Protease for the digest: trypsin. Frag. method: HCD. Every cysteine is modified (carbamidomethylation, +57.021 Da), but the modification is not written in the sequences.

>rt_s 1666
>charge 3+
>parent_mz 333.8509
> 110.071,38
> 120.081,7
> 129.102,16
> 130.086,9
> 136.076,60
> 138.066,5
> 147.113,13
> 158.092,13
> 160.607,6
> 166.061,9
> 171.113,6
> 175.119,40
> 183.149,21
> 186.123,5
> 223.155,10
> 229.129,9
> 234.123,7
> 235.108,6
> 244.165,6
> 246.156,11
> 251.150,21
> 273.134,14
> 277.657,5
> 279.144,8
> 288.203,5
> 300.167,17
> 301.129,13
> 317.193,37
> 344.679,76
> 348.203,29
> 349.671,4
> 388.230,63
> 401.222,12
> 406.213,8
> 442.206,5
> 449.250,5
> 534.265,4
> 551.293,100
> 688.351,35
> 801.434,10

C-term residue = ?
R, arginine.

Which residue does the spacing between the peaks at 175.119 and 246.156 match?
The observed gap, 71.037, agrees with the residue mass of alanine (A), 71.037.

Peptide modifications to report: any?
No, none to report.

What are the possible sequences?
{"TPLHYAAAR": "99%"}

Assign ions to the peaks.
110.071 is imm. H, 136.076 is imm. Y, 158.092 is y1-NH3, 171.113 is a2, 175.119 is y1, 223.155 is int LH-CO, 229.129 is y2-NH3, 235.108 is int YA, 246.156 is y2, 251.150 is int LH, 273.134 is int HY-CO, 300.167 is y3-NH3, 301.129 is int HY, 317.193 is y3, 344.679 is y6++, 348.203 is int PLH, 388.230 is y4, 401.222 is y7++, 449.250 is b4, 534.265 is y5-NH3, 551.293 is y5, 688.351 is y6, 801.434 is y7

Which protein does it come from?
Serine/threonine-protein phosphatase 6 regulatory ankyrin repeat subunit B (ANKRD44, Q8N8A2), residues 738 to 746.

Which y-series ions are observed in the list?
y1, y2, y3, y4, y5, y6 and y7.

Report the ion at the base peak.
The identity of the m/z 551.293 peak is y5: the last 5 residues (YAAAR), charge 1+.